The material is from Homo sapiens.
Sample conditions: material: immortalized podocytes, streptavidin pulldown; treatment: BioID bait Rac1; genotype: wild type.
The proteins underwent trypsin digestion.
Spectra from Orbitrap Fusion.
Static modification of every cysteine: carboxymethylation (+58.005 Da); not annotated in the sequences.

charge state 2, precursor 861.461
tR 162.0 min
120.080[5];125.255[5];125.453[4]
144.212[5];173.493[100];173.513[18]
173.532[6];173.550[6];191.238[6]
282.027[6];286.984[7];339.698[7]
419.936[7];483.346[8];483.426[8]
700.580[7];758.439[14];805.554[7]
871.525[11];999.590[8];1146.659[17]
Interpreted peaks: 758.439 is y7, 871.525 is y8, 999.590 is y9, 1146.659 is y10, 120.080 is immonium F
Candidate: ITSCIFQLLQEAGIK (90%)
Modified residues: only the fixed ones
Formula: C77H128N18O24S
Explained intensity: 21%
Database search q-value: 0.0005
Protein match: Bifunctional phosphoribosylaminoimidazole carboxylase/phosphoribosylaminoimidazole succinocarboxamide synthetase (PAICS, P22234)
Location: 60-74
Observed mass: 1720.907 Da